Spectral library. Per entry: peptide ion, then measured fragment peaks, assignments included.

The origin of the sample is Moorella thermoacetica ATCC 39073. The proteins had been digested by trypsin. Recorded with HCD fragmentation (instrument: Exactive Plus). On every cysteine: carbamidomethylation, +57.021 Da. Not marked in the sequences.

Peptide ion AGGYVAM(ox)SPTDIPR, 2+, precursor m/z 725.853
101.071 [13] a2
110.072 [17]
120.081 [7]
129.065 [8] b2
129.102 [30]
130.086 [8]
133.043 [8]
136.075 [89] imm(Y)
143.118 [9] int. VA-CO
147.112 [12]
157.133 [10]
169.097 [6]
171.112 [11] int. VA
175.119 [33] y1
185.164 [8]
186.087 [18] b3
193.097 [19] int. GY-CO
200.139 [7]
214.118 [9]
219.080 [6] int. AM(ox)
221.091 [8] int. GY
228.133 [7]
235.144 [10]
240.134 [7]
243.108 [6]
255.145 [7] y2-NH3
272.171 [69] y2
278.113 [17] int. GGY
285.155 [6]
289.153 [6]
304.128 [9]
321.155 [100] a4
342.176 [16]
349.150 [54] b4
375.204 [11]
377.182 [11] int. GGYV
385.255 [56] y3
392.192 [7]
403.197 [16]
420.228 [30]
448.219 [19] b5
474.233 [8]
491.261 [10] a6
519.258 [8] b6
587.316 [9]
602.286 [7]
676.342 [12]
681.347 [8]
693.362 [8]
698.382 [74] y6
750.379 [7]
767.401 [8] y7-H2O
785.413 [74] y7
837.413 [8]
868.450 [34] y8-CH4SO
924.438 [7]
925.437 [8]
932.447 [48] y8
939.487 [90] y9-CH4SO
985.479 [7] y9-H2O
1003.486 [95] y9
1038.556 [28] y10-CH4SO
1039.542 [10]
1102.552 [28] y10
Estimated probability: 99%